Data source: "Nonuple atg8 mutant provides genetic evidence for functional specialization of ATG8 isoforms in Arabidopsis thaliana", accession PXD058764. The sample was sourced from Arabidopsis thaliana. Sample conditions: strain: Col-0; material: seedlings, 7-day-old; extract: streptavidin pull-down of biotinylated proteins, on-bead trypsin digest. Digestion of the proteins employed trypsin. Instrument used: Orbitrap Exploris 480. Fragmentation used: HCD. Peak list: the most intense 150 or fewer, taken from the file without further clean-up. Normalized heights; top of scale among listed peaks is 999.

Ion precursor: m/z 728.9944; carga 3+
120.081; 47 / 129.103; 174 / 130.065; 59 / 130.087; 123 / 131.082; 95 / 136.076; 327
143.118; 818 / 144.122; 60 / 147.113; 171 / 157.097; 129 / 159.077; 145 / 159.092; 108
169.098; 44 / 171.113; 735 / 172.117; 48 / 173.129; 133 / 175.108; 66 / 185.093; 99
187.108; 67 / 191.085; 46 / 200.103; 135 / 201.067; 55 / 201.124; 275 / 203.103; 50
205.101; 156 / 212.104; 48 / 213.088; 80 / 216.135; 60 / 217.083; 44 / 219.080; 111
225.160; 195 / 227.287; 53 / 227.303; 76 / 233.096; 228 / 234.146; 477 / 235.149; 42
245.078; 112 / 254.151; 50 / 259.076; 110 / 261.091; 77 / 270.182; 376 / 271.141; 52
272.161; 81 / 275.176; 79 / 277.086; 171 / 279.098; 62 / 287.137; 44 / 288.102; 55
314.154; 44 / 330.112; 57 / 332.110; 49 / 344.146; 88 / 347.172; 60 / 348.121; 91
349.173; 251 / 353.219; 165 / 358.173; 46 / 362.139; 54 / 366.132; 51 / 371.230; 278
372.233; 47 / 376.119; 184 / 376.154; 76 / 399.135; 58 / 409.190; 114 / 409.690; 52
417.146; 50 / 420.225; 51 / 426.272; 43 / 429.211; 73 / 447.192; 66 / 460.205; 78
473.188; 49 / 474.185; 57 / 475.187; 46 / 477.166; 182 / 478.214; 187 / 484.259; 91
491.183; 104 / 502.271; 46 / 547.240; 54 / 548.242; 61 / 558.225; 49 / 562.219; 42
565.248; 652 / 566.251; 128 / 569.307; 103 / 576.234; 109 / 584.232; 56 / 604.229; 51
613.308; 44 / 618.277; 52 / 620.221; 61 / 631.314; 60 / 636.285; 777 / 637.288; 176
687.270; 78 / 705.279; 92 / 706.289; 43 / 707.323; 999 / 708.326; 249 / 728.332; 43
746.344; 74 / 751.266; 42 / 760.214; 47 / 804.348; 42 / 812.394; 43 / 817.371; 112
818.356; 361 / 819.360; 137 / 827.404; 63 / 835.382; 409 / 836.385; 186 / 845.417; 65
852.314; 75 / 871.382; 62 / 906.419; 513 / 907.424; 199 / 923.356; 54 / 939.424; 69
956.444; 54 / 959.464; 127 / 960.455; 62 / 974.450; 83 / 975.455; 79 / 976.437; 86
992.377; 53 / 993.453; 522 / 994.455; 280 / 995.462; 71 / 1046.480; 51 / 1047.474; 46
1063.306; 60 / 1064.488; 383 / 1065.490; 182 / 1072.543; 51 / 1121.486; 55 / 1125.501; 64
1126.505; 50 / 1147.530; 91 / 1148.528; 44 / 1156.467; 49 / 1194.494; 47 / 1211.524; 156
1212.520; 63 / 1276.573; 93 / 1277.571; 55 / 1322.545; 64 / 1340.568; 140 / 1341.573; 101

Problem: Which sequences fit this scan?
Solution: GLVTMEDVEM(ox)ASAQAASEDSK
Confidence in the match: confident

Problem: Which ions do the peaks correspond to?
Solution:
129.103: y1-H2O
130.087: y1-NH3
131.082: int. AS-CO
143.118: a2
144.122: a2 isotope
147.113: y1
159.077: int. AS
171.113: b2
172.117: b2 isotope
173.129: int. VT-CO
191.085: int. M(ox)A-CO
200.103: int. AQ
201.124: int. VT
205.101: int. TM-CO
216.135: y2-H2O
217.083: int. SE
219.080: int. M(ox)A
233.096: int. TM
234.146: y2
235.149: y2 isotope
245.078: int. ED
259.076: int. EM(ox)-H2O
261.091: int. ME
270.182: b3
271.141: int. AQA
277.086: int. EM(ox)
287.137: int. SAQ
330.112: int. EM(ox)A-H2O
332.110: int. SED
344.146: int. EDV
348.121: int. EM(ox)A
349.173: y3
353.219: b4-H2O
358.173: int. ASAQ
362.139: int. TME
371.230: b4
372.233: b4 isotope
376.119: int. MED
376.154: int. VEM(ox)
409.190: y8-H2O²⁺
409.690: y8-H2O²⁺ isotope
447.192: int. VEM(ox)A
460.205: y4-H2O
473.188: int. EDVE
475.187: int. MEDV
477.166: int. TMED
478.214: y4
484.259: b5-H2O
491.183: int. DVEM(ox)
502.271: b5
547.240: y5-H2O
565.248: y5
566.251: y5 isotope
613.308: b6-H2O
618.277: y6-H2O
631.314: b6
636.285: y6
637.288: y6 isotope
707.323: y7
708.326: y7 isotope
746.344: b7
817.371: y8-H2O
818.356: y8-NH3
819.360: y8-NH3 isotope
827.404: b8-H2O
835.382: y8
836.385: y8 isotope
845.417: b8
906.419: y9
907.424: y9 isotope
956.444: b9-H2O
974.450: b9
975.455: b9 isotope
993.453: y10
994.455: y10 isotope
995.462: y10 2nd isotope
1046.480: y11-H2O
1047.474: y11-H2O isotope
1064.488: y11
1065.490: y11 isotope
1121.486: b10
1147.530: y12-CH4SO
1148.528: y12-CH4SO isotope
1194.494: y12-NH3
1211.524: y12
1212.520: y12 isotope
1276.573: y13-CH4SO
1277.571: y13-CH4SO isotope
1322.545: y13-H2O
1340.568: y13
1341.573: y13 isotope